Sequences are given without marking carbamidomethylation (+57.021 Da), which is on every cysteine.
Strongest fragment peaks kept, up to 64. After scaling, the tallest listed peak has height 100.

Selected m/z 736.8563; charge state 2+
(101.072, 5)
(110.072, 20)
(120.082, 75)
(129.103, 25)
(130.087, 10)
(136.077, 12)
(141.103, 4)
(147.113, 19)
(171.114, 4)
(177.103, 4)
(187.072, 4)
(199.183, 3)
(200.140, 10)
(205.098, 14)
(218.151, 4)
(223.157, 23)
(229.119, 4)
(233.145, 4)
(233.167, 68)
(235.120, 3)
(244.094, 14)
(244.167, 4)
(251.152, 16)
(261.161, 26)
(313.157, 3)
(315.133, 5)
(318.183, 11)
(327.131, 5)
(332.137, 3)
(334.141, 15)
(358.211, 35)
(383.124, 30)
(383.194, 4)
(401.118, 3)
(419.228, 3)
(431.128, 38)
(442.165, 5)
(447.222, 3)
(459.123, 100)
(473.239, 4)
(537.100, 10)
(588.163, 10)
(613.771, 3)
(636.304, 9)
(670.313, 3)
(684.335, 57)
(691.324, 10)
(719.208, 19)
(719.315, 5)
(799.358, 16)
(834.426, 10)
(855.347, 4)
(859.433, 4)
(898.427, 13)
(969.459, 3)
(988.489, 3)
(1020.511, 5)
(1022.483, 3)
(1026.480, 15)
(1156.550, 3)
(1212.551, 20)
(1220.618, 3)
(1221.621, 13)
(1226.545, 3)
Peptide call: FLGEGAVDPNDPNK (0.99)
Precursor error: +2.5 ppm; Bonds covered: 11 of 13; Source protein: Ras GTPase-activating-like protein IQGAP2 (IQGAP2, Q13576); Taxon: Homo sapiens; Observed mass: 1471.698 Da; Residues whose order the peaks leave open: F1-L2, P9-N10
Peak assignments: immonium F = 120.082; y1-H2O = 129.103; y1-NH3 = 130.087; y1 = 147.113; int(LG) = 171.114; int(GE) = 187.072; a2 = 233.167; int(GEG) = 244.094; b2 = 261.161; int(GEGA) = 315.133; b3 = 318.183; int(DPN) = 327.131; y3 = 358.211; int(AVDP) = 383.194; a4 = 419.228; b4 = 447.222; y4 = 473.239; y6 = 684.335; y7 = 799.358; y8 = 898.427; y9 = 969.459; y10 = 1026.480; b12 = 1212.551

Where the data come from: The material is from Homo sapiens. The experiment used HCD for fragmentation.